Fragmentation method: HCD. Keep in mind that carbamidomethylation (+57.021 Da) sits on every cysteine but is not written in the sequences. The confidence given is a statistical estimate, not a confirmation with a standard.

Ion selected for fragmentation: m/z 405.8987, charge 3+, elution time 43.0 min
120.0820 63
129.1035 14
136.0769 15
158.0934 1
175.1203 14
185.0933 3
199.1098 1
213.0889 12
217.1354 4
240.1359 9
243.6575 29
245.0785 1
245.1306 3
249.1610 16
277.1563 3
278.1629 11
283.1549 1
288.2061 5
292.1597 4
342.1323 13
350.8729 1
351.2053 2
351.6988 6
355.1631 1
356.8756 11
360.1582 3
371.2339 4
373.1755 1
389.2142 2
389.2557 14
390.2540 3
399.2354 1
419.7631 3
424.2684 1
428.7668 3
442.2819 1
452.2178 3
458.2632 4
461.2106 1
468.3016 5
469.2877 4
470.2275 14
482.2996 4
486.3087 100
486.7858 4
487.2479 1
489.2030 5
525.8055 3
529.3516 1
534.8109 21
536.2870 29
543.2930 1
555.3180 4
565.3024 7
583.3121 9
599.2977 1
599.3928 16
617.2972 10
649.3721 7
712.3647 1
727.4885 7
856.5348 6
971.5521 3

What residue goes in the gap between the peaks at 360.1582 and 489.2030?
The match is glutamate (E): gap 129.0448, residue mass 129.0426.

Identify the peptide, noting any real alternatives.
FPDEKIPTLR
Confidence: firm, 99%
Lower-ranked matches: none

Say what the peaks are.
120.08: Imm-F
158.09: y1-NH3
175.12: y1
185.09: PD-CO internal
199.11: PT internal
213.09: PD internal
217.14: a2
243.66: y4 2+
245.08: DE internal
245.13: b2
288.21: y2
342.13: PDE internal
355.16: DEK-H2O internal
356.88: y9 3+
360.16: b3
371.23: EKI internal
373.18: DEK internal
389.26: y3
419.76: y7-H2O 2+
428.77: y7 2+
461.21: a4
468.30: y4-H2O
470.23: PDEK internal
486.31: y4
489.20: b4
525.81: y9-H2O 2+
534.81: y9 2+
583.31: PDEKI internal
599.39: y5
617.30: b5
712.36: b6-H2O
727.49: y6
856.53: y7
971.55: y8